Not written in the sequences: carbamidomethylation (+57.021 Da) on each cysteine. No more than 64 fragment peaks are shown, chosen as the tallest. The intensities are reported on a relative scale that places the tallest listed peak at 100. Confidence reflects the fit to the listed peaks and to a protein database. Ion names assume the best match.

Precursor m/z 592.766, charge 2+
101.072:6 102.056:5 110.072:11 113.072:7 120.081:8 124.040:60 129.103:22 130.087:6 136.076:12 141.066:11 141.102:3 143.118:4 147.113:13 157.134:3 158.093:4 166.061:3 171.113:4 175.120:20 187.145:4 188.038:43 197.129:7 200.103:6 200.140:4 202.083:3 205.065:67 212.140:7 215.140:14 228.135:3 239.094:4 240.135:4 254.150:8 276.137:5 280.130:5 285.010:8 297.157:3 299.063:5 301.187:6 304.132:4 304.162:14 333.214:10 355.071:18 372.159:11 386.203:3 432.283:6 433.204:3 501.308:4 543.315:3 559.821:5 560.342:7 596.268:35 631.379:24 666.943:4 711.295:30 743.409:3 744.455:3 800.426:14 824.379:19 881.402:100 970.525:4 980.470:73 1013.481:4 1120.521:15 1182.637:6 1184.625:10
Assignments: 102.056 (E immonium); 136.076 (Y immonium); 141.066 (b(2)-CH4SO); 143.118 (int GL-CO); 158.093 (y(1)-NH3); 171.113 (int GL); 175.120 (y(1)); 205.065 (b(2)); 240.135 (b(3)-CH4SO); 276.137 (a(3)); 297.157 (b(4)-CH4SO); 304.132 (b(3)); 304.162 (y(2)); 433.204 (y(3)); 596.268 (y(4)); 711.295 (y(5)); 824.379 (y(6)); 881.402 (y(7)); 980.470 (y(8))
Putative IDs: {"GM(ox)VGLDYEER": "secure"}
Modified residues: oxidation on M2
Explained intensity: 50%
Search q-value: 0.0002
Measured neutral mass: 1183.517 Da
Order taken from the database: G1-M2

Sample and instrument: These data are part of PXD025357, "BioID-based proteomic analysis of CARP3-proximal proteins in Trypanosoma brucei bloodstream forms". The analysed material came from Trypanosoma brucei. Conditions of this sample: material: cells; time: bloodstream form. The peptides come from proteins digested with trypsin. The peptides were measured on Q Exactive. Charge deconvolution was applied to those fragments whose charge was readable.